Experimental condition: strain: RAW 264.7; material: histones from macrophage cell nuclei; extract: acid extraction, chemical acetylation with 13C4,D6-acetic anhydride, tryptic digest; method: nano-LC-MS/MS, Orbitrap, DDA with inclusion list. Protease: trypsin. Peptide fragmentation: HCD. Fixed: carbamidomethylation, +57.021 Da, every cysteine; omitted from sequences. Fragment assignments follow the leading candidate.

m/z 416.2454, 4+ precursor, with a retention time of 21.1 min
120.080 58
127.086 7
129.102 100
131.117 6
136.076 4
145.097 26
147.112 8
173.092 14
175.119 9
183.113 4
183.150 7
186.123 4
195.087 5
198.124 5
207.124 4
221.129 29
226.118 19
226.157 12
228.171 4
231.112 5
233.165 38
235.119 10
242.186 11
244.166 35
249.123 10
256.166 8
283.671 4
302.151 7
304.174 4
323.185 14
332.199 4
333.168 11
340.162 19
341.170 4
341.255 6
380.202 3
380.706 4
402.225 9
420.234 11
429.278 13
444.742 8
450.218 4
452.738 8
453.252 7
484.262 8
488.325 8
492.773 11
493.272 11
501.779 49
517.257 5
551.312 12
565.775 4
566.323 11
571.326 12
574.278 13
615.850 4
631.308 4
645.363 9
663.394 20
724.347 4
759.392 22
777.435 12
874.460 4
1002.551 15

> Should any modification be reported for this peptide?
The answer is no.

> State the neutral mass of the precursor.
Mass (neutral) 1660.952 Da, computed as (m/z − 1.00728) × 4.

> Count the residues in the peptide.
A total of 15 residues.

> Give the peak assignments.
immonium F (120.080), y1-H2O (129.102), a2 (145.097), y1 (147.112), b2 (173.092), y2 (244.166), y5++ (283.671), b3-H2O (302.151), int. HGK (323.185), y6++ (332.199), int. PQN (340.162), int. IKV (341.255), y7-NH3++ (380.706), int. PHGK (420.234), y4 (429.278), y8-NH3++ (444.742), y8++ (453.252), int. FIKV (488.325), y9-NH3++ (493.272), y9++ (501.779), y10++ (551.312), y6 (663.394), y7 (777.435), y9 (1002.551)

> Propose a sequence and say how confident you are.
ATFIKVPQNPHGKPK
How sure: secure

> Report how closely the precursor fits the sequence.
The error is +6.7 ppm, given a calculated m/z of 416.2426.

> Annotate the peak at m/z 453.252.
m/z 453.252 represents y8++, namely the last 8 residues (QNPHGKPK), charge 2+.

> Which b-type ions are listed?
b2.

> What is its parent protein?
Nucleolin (Ncl, P09405), residues 510 to 524.